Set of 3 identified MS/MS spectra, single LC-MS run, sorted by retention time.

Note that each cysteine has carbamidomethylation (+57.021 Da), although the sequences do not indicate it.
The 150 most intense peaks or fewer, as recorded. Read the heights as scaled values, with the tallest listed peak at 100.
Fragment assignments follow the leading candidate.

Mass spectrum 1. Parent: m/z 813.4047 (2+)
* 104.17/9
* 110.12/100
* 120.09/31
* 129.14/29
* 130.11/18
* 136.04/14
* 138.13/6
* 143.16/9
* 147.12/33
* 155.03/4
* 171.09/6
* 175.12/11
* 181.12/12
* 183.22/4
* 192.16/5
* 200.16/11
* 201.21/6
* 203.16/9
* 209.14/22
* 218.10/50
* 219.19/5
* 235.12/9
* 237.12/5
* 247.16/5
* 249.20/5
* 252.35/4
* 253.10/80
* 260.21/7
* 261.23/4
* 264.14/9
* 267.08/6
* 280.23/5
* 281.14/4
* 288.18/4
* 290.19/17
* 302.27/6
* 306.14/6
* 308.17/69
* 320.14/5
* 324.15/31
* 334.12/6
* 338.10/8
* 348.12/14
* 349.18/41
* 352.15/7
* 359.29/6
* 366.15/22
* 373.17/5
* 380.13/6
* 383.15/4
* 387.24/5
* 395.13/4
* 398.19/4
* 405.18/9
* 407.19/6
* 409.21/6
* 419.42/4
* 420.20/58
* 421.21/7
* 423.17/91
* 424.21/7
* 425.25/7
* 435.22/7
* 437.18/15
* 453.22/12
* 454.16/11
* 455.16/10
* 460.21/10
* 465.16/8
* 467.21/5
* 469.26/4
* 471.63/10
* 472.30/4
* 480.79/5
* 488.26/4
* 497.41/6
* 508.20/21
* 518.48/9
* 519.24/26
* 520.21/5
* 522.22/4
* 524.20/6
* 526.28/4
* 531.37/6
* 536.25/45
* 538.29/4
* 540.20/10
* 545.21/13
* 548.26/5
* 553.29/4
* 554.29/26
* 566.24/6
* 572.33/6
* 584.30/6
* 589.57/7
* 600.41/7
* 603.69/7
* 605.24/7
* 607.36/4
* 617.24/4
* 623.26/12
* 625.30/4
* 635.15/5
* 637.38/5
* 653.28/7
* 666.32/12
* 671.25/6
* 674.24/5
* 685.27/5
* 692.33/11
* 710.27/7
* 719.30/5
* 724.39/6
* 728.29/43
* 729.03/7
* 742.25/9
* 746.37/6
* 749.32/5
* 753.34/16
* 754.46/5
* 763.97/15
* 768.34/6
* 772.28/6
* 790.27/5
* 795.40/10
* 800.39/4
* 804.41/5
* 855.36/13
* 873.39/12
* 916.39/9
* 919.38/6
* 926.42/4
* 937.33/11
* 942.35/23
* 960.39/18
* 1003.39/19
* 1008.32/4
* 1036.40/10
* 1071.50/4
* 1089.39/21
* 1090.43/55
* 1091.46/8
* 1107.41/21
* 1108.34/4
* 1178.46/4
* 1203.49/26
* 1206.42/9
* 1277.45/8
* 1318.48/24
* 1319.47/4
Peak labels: immonium H 110.12 | b4 423.17 | b3 308.17 | y4 420.20 | y10 1090.43 | y2 218.10 | b5 536.25 | y13^2+ 728.29 | y3 349.18 | y1 147.12 | immonium F 120.09 | y1-H2O 129.14 | y5 519.24 | y11 1203.49 | b10^2+ 554.29 | y12 1318.48 | b9-H2O 942.35 | b10 1107.41 | b10-H2O 1089.39 | a5 508.20 | y9 1003.39 | b9 960.39 | b3-H2O 290.19 | y7 753.34 | y14^2+ 763.97 | b8^2+ 437.18 | immonium Y 136.04 | b8-H2O 855.36 | y6 666.32 | b6 623.26 | b8 873.39 | y2-H2O 200.16 | b7-H2O 692.33 | b11 1206.42 | y8 916.39 | a2 143.16 | b4-H2O 405.18 | y10 iso1 1091.46 | b7 710.27 | y4 iso1 421.21 | b6-H2O 605.24 | b4 iso1 424.21 | b2 171.09 | y7 iso1 754.46 | y5 iso1 520.21 | a3 280.23 | y12 iso1 1319.47 | b10 iso1 1108.34 | a4 395.13
Leading candidate: VAHDISSYSFVAMAK - 0.99
Error: +1.8 ppm; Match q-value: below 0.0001

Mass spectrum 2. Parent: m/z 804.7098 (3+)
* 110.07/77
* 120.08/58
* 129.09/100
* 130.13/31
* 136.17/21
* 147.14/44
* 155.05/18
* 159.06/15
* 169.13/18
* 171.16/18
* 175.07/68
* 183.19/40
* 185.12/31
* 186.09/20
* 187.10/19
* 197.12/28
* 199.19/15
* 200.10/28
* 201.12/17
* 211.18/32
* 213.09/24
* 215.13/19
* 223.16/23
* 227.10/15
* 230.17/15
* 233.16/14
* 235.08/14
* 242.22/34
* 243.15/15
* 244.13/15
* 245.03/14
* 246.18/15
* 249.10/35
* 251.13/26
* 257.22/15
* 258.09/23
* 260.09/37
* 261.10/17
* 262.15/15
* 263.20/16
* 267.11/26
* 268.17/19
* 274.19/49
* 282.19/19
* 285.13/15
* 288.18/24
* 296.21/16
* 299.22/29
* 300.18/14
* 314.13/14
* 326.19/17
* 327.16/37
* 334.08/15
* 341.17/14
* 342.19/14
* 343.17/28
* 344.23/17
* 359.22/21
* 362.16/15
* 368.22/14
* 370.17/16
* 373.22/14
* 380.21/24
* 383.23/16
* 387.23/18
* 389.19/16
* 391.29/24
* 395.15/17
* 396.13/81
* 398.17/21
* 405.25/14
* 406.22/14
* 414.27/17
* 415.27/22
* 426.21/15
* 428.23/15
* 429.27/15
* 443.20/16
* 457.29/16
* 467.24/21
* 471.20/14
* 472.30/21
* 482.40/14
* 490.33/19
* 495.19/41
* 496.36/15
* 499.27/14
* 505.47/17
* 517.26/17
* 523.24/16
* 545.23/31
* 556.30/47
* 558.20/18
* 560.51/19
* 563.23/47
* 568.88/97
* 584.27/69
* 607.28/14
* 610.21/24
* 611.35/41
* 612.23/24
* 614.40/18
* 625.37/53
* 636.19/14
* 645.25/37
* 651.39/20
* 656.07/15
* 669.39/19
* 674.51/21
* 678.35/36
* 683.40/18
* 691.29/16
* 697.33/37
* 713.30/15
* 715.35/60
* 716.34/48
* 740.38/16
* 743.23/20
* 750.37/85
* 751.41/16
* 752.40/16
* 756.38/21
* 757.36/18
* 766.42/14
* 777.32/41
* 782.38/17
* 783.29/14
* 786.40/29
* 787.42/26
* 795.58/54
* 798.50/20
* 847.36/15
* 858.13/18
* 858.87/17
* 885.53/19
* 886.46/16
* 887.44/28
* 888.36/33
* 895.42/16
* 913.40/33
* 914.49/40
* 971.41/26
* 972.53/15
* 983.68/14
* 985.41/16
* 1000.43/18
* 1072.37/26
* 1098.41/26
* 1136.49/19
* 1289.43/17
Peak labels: immonium H 110.07 | b5 584.27 | y1 175.07 | immonium F 120.08 | y2 274.19 | y4 563.23 | y6 777.32 | y7 914.49 | b6 697.33 | y11^2+ 645.25 | y5 678.35 | b8 913.40 | y9 1072.37 | y8 971.41 | b2 171.16 | y11 1289.43 | y15^2+ or b16-H2O^2+ 858.87 | b8-H2O 895.42 | y8 iso1 972.53 | y17^2+ 983.68
Leading candidate: LGFEHISEPLGCTGHVDCEVR - 0.99
Error: +3.2 ppm; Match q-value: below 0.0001

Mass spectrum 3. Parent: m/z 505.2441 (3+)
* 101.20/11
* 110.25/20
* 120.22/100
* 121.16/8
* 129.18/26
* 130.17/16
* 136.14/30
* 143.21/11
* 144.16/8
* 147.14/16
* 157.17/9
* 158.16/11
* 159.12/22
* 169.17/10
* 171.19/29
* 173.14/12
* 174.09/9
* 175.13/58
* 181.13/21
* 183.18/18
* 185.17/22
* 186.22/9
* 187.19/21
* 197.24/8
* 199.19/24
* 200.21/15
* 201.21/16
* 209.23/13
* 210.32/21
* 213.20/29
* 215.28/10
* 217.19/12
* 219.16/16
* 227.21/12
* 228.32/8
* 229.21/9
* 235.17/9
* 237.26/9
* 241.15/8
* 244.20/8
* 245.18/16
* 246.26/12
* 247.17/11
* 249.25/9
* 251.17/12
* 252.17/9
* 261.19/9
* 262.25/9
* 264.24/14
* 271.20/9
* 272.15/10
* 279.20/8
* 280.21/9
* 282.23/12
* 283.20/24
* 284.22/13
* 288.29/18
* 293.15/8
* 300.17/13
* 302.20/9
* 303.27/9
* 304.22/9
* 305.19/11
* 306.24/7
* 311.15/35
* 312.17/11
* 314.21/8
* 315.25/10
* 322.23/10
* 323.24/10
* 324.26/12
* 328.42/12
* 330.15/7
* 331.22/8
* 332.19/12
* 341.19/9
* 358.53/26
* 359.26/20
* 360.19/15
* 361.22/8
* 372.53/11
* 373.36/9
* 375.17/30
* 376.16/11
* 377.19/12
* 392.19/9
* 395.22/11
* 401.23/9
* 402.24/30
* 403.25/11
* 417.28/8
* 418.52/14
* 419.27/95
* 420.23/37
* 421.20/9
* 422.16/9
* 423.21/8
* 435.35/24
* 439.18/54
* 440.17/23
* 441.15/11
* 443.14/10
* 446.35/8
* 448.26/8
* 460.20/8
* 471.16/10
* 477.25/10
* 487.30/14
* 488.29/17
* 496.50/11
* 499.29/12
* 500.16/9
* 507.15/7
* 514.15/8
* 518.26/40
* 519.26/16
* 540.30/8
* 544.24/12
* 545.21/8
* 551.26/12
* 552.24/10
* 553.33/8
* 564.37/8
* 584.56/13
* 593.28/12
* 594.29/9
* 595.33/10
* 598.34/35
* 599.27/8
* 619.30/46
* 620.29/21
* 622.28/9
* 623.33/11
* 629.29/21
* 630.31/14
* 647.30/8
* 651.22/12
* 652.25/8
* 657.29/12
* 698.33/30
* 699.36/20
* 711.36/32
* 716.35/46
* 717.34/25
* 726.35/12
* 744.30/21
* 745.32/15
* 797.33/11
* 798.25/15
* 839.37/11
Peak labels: immonium F 120.22 | y3 419.27 | y1 175.13 | b3 439.18 | y5 619.30 | y6 716.35 | y4 518.26 | y3 iso1 420.23 | b2 311.15 | immonium Y 136.14 | y6 iso1 717.34 | y5 iso1 620.29 | y4 iso1 519.26 | b6 798.25 | b5 651.22 | y2 322.23 | b2-H2O 293.15
Leading candidate: M[Oxidation]YQPDFPTVPFR - 0.99
Error: +2.2 ppm; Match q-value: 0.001

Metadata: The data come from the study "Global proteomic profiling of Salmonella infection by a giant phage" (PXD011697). The sample originates from Salmonella phage SPN3US. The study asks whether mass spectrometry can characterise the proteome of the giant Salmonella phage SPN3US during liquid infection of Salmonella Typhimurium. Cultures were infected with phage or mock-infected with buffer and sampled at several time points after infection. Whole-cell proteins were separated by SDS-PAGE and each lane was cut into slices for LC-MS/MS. Sample details: material: cells; medium: M9CA medium with glucose. The protease here was trypsin. Data acquired on Orbitrap Fusion Lumos. Fragment tolerance: 0.5 m/z.